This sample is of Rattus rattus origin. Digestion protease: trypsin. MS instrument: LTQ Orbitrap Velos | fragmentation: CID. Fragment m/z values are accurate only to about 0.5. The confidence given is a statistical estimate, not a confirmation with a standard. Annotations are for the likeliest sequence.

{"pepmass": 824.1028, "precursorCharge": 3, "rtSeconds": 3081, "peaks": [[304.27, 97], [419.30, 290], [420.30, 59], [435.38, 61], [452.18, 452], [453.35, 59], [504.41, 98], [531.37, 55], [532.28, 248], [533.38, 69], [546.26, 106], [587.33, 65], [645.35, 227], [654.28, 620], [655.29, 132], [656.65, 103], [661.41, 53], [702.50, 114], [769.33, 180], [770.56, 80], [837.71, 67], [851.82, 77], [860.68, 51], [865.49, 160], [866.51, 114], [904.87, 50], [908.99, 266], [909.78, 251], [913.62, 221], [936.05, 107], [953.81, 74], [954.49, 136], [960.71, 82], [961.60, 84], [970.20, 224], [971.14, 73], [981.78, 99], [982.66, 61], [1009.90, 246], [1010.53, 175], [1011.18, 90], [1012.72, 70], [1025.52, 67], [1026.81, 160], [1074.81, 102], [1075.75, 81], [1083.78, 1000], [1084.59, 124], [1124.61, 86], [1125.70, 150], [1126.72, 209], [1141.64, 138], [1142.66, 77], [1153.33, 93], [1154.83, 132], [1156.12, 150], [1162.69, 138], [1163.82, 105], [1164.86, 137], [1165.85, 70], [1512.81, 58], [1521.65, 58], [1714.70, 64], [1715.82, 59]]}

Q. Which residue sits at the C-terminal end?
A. Arginine (R).

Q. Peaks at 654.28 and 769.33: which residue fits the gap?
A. Peak-to-peak difference 115.05; matches aspartate (D), residue mass 115.03.

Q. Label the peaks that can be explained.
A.
y3	452.18
y5	654.28
y6	769.33
y12(2+)	913.62
y13(2+)	970.20
y14(2+)	1026.81
b1	419.30
b2	532.28
b3	645.35
b4	702.50
b5	865.49
b6	1012.72
b7	1141.64
b9(2+)	851.82
b10(2+)	908.99
b12(2+)	1009.90
b7-NH3	1124.61
a2	504.41
b1 13C	420.30
y3 13C	453.35
b2 13C	533.38
y5 13C	655.29
b5 13C	866.51
b7 13C	1142.66

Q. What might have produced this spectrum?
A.
- [+304.2054]-NIIGYFEQK[+304.2054]DSDNYR, probability 99%

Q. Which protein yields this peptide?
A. Endoplasmic reticulum resident protein 44 (Erp44, A6KJF6, Rattus norvegicus), residues 162 to 176.

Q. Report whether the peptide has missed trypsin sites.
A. The count is 1, after K9.

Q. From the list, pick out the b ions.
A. b1, b2, b3, b4, b5, b6, b7, b9, b10 and b12.

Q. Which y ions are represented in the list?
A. y3, y5, y6, y12, y13 and y14.